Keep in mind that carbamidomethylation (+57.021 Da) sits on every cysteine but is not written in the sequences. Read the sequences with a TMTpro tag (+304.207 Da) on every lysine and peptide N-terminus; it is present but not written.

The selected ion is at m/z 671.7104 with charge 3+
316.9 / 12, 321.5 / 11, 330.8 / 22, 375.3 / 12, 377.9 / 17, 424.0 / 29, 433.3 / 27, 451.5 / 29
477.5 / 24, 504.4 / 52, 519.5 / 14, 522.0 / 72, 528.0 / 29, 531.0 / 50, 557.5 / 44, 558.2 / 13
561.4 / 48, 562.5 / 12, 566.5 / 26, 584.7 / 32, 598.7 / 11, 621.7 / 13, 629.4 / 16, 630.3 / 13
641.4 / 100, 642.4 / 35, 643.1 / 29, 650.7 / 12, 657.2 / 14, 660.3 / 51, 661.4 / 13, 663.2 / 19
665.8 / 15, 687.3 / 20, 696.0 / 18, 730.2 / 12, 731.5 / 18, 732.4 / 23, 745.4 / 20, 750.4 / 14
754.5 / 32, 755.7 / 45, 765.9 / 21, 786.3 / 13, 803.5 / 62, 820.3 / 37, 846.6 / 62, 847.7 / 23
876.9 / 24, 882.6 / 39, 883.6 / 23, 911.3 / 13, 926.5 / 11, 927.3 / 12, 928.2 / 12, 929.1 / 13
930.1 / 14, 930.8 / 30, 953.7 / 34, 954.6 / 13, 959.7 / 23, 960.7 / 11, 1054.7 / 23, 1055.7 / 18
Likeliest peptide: QQVADLTAQLHELSR (prob. 99%)
PTMs: only the fixed ones; Elemental formula: C80[13C]7H146N24[15N]2O28; Error: +5.9 ppm; Intensity explained: 57%; Bond coverage: 12 of 14; Source protein: Disheveled-associated activator of morphogenesis 1 (DAAM1, Q9Y4D1); Residues: 506-520; Observed mass: 2012.109 Da
Annotation: y5(2+) (321.5), y3 (375.3), y6(2+) (377.9), b1 (433.3), y8(2+) (477.5), y4 (504.4), y9(2+) or y14(3+) (528.0), b7(2+) (531.0), b8-H2O(2+) (557.5), b2 (561.4), b2+i (562.5), b8(2+) (566.5), y10(2+) (584.7), y5 (641.4), y5+i (642.4), b4 (731.5), y6 (754.5), b11(2+) (755.7), b12(2+) (820.3), b5 (846.6), b5+i (847.7), b13(2+) (876.9), y7 (882.6), y7+i (883.6), y8 (953.7), y8+i (954.6), b6 (959.7), b6+i (960.7), y9 (1054.7), y9+i (1055.7)

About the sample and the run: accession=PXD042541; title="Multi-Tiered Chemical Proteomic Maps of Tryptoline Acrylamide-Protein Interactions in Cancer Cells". Sample origin: Homo sapiens. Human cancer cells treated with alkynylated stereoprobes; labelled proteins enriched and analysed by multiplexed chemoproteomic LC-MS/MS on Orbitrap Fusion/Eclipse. Digestion: trypsin. The spectra were recorded with CID fragmentation. Fragment tolerance: 0.5 m/z.